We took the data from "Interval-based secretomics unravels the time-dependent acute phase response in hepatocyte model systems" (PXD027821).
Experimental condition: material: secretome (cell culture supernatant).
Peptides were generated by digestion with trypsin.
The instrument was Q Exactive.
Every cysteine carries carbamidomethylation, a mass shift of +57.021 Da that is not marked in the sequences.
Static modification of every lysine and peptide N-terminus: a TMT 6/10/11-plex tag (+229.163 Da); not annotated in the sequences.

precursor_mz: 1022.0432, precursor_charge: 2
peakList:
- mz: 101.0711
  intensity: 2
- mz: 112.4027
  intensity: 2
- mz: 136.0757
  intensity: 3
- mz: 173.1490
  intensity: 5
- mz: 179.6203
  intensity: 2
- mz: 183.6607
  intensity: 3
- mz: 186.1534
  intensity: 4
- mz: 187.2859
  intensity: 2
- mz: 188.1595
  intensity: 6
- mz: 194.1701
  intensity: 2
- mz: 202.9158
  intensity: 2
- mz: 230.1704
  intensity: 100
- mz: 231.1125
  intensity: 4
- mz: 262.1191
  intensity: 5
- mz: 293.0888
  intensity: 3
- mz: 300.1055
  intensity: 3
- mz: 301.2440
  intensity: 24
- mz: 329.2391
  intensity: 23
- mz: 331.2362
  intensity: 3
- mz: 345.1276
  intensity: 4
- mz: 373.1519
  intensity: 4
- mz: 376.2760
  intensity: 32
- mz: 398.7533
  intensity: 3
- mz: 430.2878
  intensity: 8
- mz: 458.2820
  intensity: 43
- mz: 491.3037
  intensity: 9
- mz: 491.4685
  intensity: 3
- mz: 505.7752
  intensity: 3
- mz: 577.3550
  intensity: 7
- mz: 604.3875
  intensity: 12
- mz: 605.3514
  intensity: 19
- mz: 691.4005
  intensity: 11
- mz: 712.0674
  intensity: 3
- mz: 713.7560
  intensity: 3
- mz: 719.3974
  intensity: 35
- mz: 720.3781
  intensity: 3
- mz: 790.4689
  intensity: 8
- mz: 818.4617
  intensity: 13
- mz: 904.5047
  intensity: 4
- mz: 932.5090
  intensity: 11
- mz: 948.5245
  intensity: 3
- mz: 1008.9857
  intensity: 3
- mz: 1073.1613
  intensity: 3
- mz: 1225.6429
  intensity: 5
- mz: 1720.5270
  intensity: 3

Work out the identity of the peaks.
376.2760: y1 +K | 491.3037: y2 +D | 604.3875: y3 +L | 948.5245: y6 +TQD | 329.2391: b1 +V | 458.2820: b2 +E | 605.3514: b3 +F | 719.3974: b4 +N | 818.4617: b5 +V | 932.5090: b6 +N | 301.2440: a1 | 430.2878: a2 | 577.3550: a3 | 691.4005: a4 | 790.4689: a5 | 904.5047: a6 | 262.1191: internal-FN | 101.0711: immonium Q | 136.0757: immonium Y | 230.1704: tag ion

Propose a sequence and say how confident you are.
VEFNVNYTQDLDK
Estimated probability: 0.99
Could also be: n/a

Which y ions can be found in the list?
y1, y2, y3 and y6.

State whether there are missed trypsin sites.
No.

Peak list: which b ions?
b1, b2, b3, b4, b5 and b6.